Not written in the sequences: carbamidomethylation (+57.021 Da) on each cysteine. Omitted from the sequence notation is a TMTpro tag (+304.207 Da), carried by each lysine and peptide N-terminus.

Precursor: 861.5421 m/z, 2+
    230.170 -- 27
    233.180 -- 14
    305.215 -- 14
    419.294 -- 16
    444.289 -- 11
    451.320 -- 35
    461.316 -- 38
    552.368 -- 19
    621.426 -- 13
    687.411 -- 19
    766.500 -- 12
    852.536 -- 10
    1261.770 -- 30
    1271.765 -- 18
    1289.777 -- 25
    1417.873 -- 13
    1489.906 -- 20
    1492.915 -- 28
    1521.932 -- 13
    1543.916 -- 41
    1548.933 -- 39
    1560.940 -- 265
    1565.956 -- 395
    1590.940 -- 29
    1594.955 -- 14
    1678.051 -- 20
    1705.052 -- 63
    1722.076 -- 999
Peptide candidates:
1) RPELGVTLTK [good, 90%]
Modifications: only the fixed ones; Elemental formula: C65[13C]14H138N16[15N]4O21; Precursor mass error: -0.0 ppm; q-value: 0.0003; Taxon: Python bivittatus; Observed mass: 1721.070 Da; Residues whose order the peaks leave open: P2-E3, L4-V6, T7-L8
Ion assignments: 1722.08 = p, 461.32 = b1, 451.32 = y1, 1261.77 = y9, 687.41 = b3, 552.37 = y2, 1271.77 = b9, 305.22 = intact tag, 766.50 = y4, 852.54 = p-18(2+)

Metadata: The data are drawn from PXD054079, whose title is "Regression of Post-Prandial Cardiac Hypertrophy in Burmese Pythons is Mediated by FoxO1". Organism(s): Python bivittatus. Conditions of this sample: material: heart ventricle tissue; mixed: pooled feeding timepoints (TMT multiplex). The peptides come from proteins digested with trypsin. The instrument in this experiment was Q Exactive HF-X. These are deconvoluted peaks, so an ion of higher charge, the precursor included, can appear at its 1+ m/z.